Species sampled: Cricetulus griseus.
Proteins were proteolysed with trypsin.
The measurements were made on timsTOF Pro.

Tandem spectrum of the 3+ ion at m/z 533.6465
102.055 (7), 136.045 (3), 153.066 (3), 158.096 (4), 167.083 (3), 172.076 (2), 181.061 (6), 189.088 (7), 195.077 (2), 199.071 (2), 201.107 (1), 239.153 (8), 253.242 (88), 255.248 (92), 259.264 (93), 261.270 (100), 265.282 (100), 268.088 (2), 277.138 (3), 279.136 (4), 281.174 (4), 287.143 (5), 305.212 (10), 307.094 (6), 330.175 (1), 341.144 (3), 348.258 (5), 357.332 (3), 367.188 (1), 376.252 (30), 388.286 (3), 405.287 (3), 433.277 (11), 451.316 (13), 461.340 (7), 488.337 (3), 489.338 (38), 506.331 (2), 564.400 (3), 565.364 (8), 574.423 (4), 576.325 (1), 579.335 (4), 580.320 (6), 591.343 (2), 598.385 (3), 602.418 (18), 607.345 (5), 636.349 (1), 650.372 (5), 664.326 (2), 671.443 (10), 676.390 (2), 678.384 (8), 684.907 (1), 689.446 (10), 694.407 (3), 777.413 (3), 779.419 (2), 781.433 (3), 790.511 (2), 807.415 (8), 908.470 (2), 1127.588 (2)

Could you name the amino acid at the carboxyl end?
Lysine, i.e. K.

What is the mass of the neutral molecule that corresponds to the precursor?
M = (m/z − 1.00728) × 3 = 1597.918 Da.

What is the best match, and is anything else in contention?
(tmtpro)-AILSESENK(tmtpro) (confidence 99%)

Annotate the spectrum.
102.055 = immonium E, 305.212 = intact tag, 348.258 = a1, 376.252 = b1, 451.316 = y1, 461.340 = a2, 489.338 = b2, 565.364 = y2, 574.423 = a3, 602.418 = b3, 671.443 = b4-H2O, 676.390 = y3-H2O, 689.446 = b4, 694.407 = y3, 781.433 = y4

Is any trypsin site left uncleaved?
No missed sites.

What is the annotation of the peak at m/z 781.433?
Ion y4 is the peak at m/z 781.433: the last 4 residues (SENK), charge 1+.

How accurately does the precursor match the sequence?
Theoretical m/z = 533.6464, thus error = +0.3 ppm.